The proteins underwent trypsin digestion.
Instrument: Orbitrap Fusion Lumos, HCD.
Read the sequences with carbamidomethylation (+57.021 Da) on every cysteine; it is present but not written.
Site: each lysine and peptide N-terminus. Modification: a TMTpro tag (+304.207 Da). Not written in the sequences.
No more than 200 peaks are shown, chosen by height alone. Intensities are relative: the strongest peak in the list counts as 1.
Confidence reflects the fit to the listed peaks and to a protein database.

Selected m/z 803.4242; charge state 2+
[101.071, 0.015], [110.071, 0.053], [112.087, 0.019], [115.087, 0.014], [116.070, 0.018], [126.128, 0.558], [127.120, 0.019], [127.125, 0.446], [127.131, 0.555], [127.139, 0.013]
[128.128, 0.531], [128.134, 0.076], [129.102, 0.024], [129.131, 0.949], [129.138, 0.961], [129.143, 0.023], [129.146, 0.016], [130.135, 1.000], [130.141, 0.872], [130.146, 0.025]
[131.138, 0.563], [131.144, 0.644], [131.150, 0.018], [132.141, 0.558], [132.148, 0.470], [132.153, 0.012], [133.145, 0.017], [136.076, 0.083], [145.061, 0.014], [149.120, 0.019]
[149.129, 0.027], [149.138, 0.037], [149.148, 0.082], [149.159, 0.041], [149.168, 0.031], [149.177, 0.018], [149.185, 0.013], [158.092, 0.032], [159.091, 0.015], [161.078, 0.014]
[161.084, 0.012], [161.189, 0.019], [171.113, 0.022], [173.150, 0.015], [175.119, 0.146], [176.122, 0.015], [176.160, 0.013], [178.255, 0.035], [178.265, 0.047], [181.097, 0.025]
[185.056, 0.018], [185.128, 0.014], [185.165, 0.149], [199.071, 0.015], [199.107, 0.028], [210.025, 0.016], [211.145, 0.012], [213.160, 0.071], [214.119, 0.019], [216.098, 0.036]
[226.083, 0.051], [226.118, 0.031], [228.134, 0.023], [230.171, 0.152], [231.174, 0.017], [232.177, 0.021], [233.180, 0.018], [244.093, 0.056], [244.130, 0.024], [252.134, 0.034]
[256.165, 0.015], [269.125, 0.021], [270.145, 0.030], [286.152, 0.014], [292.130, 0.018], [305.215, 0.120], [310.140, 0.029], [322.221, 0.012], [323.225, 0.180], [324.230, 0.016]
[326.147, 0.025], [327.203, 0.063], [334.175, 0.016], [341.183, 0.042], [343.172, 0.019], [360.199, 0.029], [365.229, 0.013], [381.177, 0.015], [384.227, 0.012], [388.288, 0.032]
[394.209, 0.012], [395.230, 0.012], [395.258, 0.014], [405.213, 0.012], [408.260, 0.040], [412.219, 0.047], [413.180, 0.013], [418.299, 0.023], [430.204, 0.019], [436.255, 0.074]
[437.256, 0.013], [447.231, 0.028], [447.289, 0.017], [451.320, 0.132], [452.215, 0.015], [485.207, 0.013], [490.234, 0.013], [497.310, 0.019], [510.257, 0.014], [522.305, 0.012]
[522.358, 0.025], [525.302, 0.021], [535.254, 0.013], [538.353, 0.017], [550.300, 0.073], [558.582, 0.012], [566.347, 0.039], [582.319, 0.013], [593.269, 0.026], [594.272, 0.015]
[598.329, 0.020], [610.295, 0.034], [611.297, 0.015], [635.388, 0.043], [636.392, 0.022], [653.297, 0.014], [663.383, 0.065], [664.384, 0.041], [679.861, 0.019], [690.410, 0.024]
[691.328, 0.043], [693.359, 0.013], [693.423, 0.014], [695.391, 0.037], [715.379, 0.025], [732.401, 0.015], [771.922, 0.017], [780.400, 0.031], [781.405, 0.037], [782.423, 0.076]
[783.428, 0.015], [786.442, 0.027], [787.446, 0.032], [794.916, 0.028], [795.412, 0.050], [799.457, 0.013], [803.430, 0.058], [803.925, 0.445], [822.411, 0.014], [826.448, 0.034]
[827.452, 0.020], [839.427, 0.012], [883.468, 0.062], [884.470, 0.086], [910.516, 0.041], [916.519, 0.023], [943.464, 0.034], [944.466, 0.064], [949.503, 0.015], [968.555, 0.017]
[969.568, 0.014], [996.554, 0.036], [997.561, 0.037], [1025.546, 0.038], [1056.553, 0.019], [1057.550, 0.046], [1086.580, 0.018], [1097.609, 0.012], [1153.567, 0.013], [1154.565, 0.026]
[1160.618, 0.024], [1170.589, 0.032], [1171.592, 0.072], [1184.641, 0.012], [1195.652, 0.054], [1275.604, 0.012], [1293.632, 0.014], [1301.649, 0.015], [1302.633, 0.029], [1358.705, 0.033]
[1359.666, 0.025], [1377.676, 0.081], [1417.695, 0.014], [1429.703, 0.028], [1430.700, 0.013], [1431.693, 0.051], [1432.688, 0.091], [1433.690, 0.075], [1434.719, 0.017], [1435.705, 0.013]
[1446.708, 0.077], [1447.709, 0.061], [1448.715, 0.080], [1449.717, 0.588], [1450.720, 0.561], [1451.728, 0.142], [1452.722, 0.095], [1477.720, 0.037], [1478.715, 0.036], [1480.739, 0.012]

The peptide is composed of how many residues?
Peptide length = 11 residues.

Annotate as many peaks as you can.
reporter ion: 130.14
reporter ion: 129.14
reporter ion: 129.13
reporter ion: 130.14
reporter ion: 131.14
reporter ion: 131.14
reporter ion: 126.13
reporter ion: 132.14
reporter ion: 127.13
reporter ion: 128.13
reporter ion: 132.15
reporter ion: 127.13
y1: 175.12
intact tag: 305.22
immonium Y: 136.08
reporter ion: 128.13
b1: 436.26
b2: 550.30
b3: 663.38
b5: 883.47
precursor-17^2+ iso1: 795.41
a3: 635.39
b3 iso1: 664.38
a1: 408.26
b6 iso1: 997.56
b6: 996.55
b4: 826.45
y5: 610.30
y8: 943.46
y10: 1170.59
y1-17: 158.09
y7: 780.40
y3: 360.20
y4: 447.23
precursor-17^2+: 794.92
y5-17: 593.27
reporter ion: 130.15
reporter ion: 129.14
a3 iso1: 636.39
b4 iso1: 827.45
immonium R-17: 112.09
y9: 1056.55
y3-17: 343.17
reporter ion: 127.12
y4-17: 430.20
reporter ion: 131.15
reporter ion: 133.15
a6: 968.56
immonium Q: 101.07
y5-17 iso1: 594.27
y5 iso1: 611.30
y1 iso1: 176.12
y2-17: 286.15
b1 iso1: 437.26
y10-17: 1153.57
reporter ion: 127.14
reporter ion: 132.15
a2: 522.31

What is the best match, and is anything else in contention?
MNLYGIYSGQR [very strong]

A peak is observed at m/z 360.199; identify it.
You are looking at y3 at m/z 360.199, which corresponds to the last 3 residues (GQR), charge 1+.

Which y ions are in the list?
y1, y3, y4, y5, y7, y8, y9 and y10.